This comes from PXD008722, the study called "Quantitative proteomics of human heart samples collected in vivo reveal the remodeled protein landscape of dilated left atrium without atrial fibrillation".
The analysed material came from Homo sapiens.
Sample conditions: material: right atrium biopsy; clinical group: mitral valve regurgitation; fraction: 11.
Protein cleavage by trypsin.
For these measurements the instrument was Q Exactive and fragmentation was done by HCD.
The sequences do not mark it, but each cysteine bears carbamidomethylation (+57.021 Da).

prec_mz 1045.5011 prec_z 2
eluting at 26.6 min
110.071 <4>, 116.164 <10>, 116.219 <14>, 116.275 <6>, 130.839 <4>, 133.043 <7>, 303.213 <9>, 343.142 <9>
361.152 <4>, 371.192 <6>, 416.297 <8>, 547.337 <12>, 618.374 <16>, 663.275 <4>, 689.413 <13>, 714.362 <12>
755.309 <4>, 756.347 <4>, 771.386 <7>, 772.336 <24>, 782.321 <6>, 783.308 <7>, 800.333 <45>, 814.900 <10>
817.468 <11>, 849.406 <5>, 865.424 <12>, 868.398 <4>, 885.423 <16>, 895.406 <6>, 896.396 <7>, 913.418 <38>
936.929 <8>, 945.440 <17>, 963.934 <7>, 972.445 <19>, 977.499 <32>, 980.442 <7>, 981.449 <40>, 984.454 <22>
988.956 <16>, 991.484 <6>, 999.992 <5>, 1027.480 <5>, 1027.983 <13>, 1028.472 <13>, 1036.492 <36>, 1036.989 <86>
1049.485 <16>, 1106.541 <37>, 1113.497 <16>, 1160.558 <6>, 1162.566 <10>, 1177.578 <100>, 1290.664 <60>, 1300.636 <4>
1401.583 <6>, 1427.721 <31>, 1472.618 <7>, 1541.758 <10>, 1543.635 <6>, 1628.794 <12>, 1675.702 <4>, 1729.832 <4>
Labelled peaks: y2 +RK (303.213); y3 +L (416.297); y4 +M (547.337); y5 +A (618.374); y6 +A (689.413); y7 +Q (817.468); y8 +C (977.499); y9 +E (1106.541); y10 +A (1177.578); y11 +L (1290.664); y12 +H (1427.721); y12 2+ (714.362); y13 +N (1541.758); y13 2+ (771.386); y14 +S (1628.794); y14 2+ (814.900); y15 +T (1729.832); y15 2+ (865.424); y16 2+ +C (945.440); y17 2+ +S (988.956); b3 +LSC (361.152); b6 +TSN (663.275); b7 +H (800.333); b8 +L (913.418); b9 +A (984.454); b10 +E (1113.497); b12 +CQ (1401.583); b13 +A (1472.618); b14 2+ +A (772.336); b17 2+ +MLR (972.445); y10-NH3 (1160.558); y16-NH3 2+ (936.929); y17-NH3 2+ (980.442); b3-H2O (343.142); b7-H2O (782.321); b7-NH3 (783.308); b8-H2O (895.406); b8-NH3 (896.396); b17-NH3 2+ (963.934); a8 (885.423); p-H2O 2+ (1036.492); p-NH3 2+ (1036.989); imm H (110.071); imm C(cam) (133.043)
Sequences that fit: {"LSCTSNHLAECQAAMLRK": "99%"}
Monoisotopic mass: 2088.9867 Da; Mass error: +0.5 ppm; Share of listed intensity explained: 82%; Protein: FYVE and coiled-coil domain-containing protein 1 (FYCO1, Q9BQS8); Species: Homo sapiens; Order taken from the database: none